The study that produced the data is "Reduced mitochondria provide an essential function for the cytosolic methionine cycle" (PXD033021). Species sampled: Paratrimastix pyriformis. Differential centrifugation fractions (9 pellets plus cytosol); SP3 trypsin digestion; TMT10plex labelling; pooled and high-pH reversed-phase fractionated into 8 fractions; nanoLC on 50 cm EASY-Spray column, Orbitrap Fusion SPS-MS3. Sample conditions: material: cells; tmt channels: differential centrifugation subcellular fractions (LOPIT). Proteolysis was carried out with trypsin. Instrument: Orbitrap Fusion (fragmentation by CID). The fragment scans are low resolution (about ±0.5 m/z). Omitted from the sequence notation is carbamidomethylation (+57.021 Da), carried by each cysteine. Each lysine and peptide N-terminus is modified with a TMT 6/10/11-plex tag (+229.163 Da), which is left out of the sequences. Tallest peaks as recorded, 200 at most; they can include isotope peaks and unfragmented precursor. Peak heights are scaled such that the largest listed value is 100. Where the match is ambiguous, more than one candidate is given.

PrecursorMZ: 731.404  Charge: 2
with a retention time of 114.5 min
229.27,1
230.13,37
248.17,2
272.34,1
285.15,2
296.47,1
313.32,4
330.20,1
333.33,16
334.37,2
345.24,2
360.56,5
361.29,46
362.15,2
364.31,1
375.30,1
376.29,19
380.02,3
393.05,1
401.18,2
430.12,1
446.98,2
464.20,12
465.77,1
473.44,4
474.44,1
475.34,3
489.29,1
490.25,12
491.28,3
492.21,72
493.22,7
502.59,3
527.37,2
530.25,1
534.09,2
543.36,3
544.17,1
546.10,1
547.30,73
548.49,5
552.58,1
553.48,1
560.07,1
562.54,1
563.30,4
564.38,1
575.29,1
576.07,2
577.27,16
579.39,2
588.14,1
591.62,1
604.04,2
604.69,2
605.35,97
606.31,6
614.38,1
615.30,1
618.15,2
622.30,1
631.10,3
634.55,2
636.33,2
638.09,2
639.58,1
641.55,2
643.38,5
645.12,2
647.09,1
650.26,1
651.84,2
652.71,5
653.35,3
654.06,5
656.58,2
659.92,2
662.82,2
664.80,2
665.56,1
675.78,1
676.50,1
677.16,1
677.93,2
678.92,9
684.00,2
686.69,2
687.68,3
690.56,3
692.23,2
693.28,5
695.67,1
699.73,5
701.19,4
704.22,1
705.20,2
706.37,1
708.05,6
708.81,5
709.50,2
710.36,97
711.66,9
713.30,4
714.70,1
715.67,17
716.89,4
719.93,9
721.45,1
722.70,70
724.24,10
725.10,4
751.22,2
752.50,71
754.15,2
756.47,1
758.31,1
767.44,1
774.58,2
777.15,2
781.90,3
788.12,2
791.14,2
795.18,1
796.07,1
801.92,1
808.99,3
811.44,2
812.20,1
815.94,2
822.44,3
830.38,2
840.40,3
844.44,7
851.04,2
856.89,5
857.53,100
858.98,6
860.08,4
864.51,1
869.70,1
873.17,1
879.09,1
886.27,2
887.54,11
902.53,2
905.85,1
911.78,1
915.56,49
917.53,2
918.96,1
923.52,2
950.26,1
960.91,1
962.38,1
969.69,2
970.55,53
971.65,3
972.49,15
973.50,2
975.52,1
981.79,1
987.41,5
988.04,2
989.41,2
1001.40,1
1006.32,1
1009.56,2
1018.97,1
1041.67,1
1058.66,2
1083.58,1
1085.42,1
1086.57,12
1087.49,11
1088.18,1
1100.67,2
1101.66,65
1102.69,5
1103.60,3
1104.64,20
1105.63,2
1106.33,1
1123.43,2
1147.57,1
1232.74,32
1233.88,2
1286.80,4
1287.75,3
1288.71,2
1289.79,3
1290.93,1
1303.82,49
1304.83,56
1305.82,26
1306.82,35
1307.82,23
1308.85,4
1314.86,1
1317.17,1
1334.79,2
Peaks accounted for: y1+ +K at 376.29, y2+ +N at 490.25, y3+ +G at 547.30, y4+ +Y at 710.36, y5+ +F at 857.53, y6+ +L at 970.55, y7+ +M at 1101.66, b1+ +M at 361.29, b2+ +M at 492.21, b3+ +L at 605.35, b4+ +F at 752.50, b5+ +Y at 915.56, b6+ +G at 972.49, b7+ +N at 1086.57, a1+ at 333.33, a2+ at 464.20, a3+ at 577.27, a5+ at 887.54, precursor-H2O++ at 722.70, b1+ iso1 at 362.15, y2+ iso1 at 491.28, b2+ iso1 at 493.22, y3+ iso1 at 548.49, b3+ iso1 at 606.31, y6+ iso1 at 971.65, b6+ iso1 at 973.50, y7+ iso1 at 1102.69
Candidates:
1) MMLFYGNK [99%]
Mods: only the fixed ones | Explained intensity: 58% | Bonds covered: 7 of 7 | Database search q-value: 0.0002 | Organism: Paratrimastix pyriformis | Measured neutral mass: 1460.793 Da | Residues the ladder does not order: none